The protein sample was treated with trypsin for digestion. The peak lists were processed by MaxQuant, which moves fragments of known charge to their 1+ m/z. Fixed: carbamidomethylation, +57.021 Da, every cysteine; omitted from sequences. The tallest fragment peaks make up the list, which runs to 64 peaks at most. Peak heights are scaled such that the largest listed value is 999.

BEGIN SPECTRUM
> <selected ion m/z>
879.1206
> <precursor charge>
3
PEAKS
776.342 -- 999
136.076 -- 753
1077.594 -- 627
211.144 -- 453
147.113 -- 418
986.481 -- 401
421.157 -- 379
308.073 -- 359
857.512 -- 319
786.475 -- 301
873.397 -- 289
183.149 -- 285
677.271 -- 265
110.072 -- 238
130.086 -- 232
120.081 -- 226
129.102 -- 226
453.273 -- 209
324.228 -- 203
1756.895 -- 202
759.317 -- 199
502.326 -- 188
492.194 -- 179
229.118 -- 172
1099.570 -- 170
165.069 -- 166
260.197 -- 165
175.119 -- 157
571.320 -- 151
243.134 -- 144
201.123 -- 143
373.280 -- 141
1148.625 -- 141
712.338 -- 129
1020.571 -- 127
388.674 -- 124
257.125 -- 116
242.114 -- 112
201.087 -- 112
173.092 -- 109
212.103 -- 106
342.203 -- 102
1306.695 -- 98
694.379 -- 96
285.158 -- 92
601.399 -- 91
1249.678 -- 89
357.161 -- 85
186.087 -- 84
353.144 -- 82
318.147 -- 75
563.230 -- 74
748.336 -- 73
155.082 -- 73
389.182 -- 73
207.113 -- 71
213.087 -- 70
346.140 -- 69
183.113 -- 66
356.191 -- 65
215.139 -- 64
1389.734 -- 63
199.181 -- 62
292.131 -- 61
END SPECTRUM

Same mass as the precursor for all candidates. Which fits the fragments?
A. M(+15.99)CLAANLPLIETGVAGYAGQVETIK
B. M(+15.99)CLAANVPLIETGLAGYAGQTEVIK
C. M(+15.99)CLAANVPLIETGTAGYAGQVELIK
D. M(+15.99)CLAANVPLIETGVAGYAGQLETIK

C, peptide M(+15.99)CLAANVPLIETGTAGYAGQVELIK. Matched b and y ions per candidate: 7 for A, 13 for B, 20 for C and 13 for D.

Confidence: very strong
Fragment matches: 776.342 -> b7, 136.076 -> imm Y, 1077.594 -> y10, 211.144 -> int. PL, 147.113 -> y1, 986.481 -> b9, 421.157 -> b3, 308.073 -> b2, 857.512 -> y8, 786.475 -> y7, 873.397 -> b8, 183.149 -> int. PL-CO, 677.271 -> b6, 130.086 -> y1-NH3, 129.102 -> y1-H2O, 453.273 -> int. PLIE, 324.228 -> int. PLI, 759.317 -> b7-NH3, 502.326 -> y4, 492.194 -> b4, 229.118 -> int. VE, 1099.570 -> b10, 260.197 -> y2, 243.134 -> int. IE, 201.123 -> int. VE-CO, 373.280 -> y3, 1148.625 -> y11, 1020.571 -> y9, 257.125 -> int. AAN, 173.092 -> int. TA, 342.203 -> int. VEL, 1306.695 -> y13, 285.158 -> int. ANV, 1249.678 -> y12, 357.161 -> b3-CH4SO, 186.087 -> int. AN, 563.230 -> b5, 155.082 -> int. TA-H2O, 356.191 -> int. AANV, 215.139 -> int. IE-CO, 1389.734 -> y14-H2O, 292.131 -> int. AGY